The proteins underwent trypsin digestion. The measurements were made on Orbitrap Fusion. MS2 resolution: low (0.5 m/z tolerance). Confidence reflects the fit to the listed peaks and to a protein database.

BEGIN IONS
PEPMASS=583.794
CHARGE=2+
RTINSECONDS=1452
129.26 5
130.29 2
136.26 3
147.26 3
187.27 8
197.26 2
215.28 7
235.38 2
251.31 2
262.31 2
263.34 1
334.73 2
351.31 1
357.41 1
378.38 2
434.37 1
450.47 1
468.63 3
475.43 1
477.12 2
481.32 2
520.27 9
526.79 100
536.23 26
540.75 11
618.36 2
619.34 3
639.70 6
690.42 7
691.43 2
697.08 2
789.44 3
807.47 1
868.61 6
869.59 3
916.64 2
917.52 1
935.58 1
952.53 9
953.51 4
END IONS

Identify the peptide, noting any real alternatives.
TIYVANAGDSR [very strong, 99%]

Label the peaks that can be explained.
{"619.34": "y6", "690.42": "y7 +A", "789.44": "y8 +V", "952.53": "y9 +Y", "215.28": "b2 +TI", "187.27": "a2", "136.26": "Y immonium", "691.43": "y7+i", "953.51": "y9+i"}

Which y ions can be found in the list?
y6, y7, y8 and y9.

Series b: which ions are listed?
b2.

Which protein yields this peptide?
Protein phosphatase 2C and cyclic nucleotide-binding/kinase domain-containing protein (At2g20050/At2g20040, Q9SL76), residues 217 to 227 (shared; other genes: 4).